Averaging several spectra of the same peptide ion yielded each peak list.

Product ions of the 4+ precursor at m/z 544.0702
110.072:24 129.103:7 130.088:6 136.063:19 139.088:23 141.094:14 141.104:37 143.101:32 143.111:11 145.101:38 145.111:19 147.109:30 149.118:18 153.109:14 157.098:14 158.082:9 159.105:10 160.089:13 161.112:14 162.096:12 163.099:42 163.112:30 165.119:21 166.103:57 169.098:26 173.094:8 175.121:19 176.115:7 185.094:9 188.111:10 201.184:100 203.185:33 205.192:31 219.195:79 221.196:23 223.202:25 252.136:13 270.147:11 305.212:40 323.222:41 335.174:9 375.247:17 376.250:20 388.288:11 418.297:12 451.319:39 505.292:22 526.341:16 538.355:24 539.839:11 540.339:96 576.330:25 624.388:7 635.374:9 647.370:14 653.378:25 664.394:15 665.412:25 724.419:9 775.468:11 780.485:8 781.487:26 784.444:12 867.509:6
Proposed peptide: (itraq8)-AEAAK(itraq8)PATTADSK(itraq8) [almost certain]
Chemical formula: C73[13C]21H161N24[15N]3O30
Monoisotopic mass: 2172.2518 Da
Matched intensity: 23%
Bond coverage: 10 of 12
Residues whose order the peaks leave open: P6-A7
Assignments:
cleaved tag: 305.212
b1+: 376.250
y1+: 451.319
b2+: 505.292
y2+: 538.355
b5++: 540.339
b3+: 576.330
b7++: 624.388
y3-H2O+: 635.374
b4+: 647.370
y3+: 653.378
y4+: 724.419

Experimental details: The material is from Escherichia coli. The data were collected using HCD fragmentation.